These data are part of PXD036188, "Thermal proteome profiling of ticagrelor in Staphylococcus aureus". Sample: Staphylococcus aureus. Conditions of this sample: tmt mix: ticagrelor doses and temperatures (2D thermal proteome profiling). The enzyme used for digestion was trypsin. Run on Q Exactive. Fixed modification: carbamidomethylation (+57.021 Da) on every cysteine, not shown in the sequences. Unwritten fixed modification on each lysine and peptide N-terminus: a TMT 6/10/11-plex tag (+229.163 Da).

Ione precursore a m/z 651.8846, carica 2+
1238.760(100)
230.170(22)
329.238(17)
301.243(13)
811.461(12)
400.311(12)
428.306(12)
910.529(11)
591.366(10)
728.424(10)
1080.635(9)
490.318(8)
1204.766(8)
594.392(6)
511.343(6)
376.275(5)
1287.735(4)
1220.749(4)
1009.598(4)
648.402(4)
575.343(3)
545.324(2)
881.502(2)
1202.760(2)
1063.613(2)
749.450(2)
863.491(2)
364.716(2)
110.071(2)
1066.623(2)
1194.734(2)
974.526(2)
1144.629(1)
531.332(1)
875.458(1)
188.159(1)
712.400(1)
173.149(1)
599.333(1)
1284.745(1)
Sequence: VVM(+15.99)HTNK (prob. 0.99)
Mods: oxidation on M3
Formula: C51[13C]8H101N13[15N]2O15S
Mass error: +1.2 ppm
Intensity explained: 50%
Bond coverage: 6 of 6
Protein: Putative peptidyl-prolyl cis-trans isomerase (SAV0954, Q99VD4)
Location: 18-24
Observed mass: 1301.755 Da
Peak annotations:
y1	376.275
y2	490.318
y3	591.366
y4	728.424
y4++	364.716
y5	875.458
y6	974.526
b1	329.238
b2	428.306
b3	575.343
b4	712.400
y5-CH4SO	811.461
y6-CH4SO	910.529
b3-CH4SO	511.343
b4-CH4SO	648.402
b5-CH4SO	749.450
b6-CH4SO	863.491
a1	301.243
a2	400.311
imm H	110.071
whole tag	230.170